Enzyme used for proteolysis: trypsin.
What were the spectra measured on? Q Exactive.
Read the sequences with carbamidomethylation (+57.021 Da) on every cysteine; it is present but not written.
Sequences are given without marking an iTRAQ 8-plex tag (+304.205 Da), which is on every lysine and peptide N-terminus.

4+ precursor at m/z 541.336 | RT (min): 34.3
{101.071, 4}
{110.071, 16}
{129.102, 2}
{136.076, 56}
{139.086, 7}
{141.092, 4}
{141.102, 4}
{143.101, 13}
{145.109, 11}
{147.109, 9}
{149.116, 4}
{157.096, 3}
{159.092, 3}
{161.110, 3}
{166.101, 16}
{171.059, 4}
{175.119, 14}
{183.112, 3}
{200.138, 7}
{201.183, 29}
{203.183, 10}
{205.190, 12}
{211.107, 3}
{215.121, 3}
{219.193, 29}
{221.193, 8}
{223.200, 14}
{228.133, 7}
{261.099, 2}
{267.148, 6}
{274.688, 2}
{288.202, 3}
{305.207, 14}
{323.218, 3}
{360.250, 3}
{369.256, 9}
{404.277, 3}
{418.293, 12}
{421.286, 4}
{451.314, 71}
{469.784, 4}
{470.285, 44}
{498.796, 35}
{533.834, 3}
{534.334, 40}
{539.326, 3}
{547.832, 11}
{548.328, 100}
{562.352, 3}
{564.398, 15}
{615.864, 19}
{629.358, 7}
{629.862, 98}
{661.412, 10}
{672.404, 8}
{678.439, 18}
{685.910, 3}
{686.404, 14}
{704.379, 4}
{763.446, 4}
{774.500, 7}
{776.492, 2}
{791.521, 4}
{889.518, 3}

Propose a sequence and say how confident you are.
KSDGVYIINLK [very strong, 99%]

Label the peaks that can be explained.
internal GV-CO (129.102) | imm. Y (136.076) | internal GV (157.096) | internal IN-CO (200.138) | internal IN (228.133) | cleaved tag (305.207) | b1++ (369.256) | y1 (451.314) | b3++ (470.285) | b4++ (498.796) | y6++ (534.334) | b5-H2O++ (539.326) | b5++ (548.328) | y2 (564.398) | b6++ (629.862) | y3-NH3 (661.412) | y3 (678.439) | b7++ (686.404) | y4-NH3 (774.500) | y4 (791.521)

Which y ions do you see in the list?
y1, y2, y3, y4 and y6.

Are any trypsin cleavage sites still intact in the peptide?
1, namely after K1.